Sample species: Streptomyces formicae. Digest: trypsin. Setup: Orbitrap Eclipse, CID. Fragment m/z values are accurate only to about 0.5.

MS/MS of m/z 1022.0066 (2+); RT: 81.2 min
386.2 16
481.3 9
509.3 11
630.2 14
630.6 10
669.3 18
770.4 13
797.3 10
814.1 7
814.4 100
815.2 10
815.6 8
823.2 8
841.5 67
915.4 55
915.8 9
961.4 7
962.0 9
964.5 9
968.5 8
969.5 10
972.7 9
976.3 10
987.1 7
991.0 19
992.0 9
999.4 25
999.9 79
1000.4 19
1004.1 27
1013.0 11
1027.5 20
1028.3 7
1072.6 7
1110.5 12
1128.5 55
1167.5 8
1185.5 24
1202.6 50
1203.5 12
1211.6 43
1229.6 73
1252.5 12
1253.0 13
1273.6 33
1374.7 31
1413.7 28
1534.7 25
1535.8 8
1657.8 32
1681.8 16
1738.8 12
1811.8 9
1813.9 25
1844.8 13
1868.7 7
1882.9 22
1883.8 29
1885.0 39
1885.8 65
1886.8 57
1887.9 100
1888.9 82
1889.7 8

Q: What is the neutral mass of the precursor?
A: By the relation M = (m/z − 1.00728) × 2, M is 2041.999 Da.

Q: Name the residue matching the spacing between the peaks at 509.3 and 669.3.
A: A residue mass of 160.0, that of cysteine (C) with carbamidomethylation, matches the observed gap of 160.0.

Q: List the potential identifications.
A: (tmtpro)-GFC(cam)TAWTTPSPFPGGR
ID confidence: 99%

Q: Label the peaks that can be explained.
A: 386.2: y4; 481.3: a2; 509.3: b2; 630.2: y6; 669.3: b3; 770.4: b4; 797.3: y8-NH3; 814.4: y8; 823.2: b5-H2O; 841.5: b5 or y15²⁺; 915.4: y9; 999.4: a6 or y10-NH3; 1013.0: precursor-H2O²⁺; 1027.5: b6; 1110.5: b7-H2O; 1128.5: b7; 1185.5: y11-NH3; 1202.6: y11; 1203.5: y11 isotope; 1211.6: b8-H2O; 1229.6: b8; 1273.6: y12; 1374.7: y13; 1413.7: b10; 1534.7: y14; 1535.8: y14 isotope; 1657.8: b12; 1681.8: y15; 1811.8: b14; 1868.7: b15

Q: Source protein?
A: Acetyltransferase (KY5_7947, A0A291QNC8), residues 97 to 112.